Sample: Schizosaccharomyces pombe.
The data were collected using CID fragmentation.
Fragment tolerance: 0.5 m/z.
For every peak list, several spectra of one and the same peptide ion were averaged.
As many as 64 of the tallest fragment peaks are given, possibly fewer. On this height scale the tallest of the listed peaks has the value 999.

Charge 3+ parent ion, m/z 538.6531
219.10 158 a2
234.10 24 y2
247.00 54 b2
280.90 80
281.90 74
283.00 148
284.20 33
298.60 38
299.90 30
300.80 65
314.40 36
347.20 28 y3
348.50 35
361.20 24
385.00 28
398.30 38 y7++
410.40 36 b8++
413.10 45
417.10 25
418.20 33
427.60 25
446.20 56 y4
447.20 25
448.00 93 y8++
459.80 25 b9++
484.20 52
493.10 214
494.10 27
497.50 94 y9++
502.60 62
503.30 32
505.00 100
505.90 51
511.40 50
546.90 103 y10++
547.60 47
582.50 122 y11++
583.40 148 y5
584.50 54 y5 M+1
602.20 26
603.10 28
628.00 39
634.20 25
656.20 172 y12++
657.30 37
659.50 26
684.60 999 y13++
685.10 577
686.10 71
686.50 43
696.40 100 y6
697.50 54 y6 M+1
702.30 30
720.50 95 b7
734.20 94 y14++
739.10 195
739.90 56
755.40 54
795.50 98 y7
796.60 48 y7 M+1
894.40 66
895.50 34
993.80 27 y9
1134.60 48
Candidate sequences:
1. M[+15.9949]VGFAVVVVLHVLSK	99%
PTMs: oxidation on M1
Calculated monoisotopic mass: 1612.9375 Da
Matched intensity: 50%
Protein: Uncharacterized protein C663.15c (SPCC663.15c, O74521)
Protein's organism: Schizosaccharomyces pombe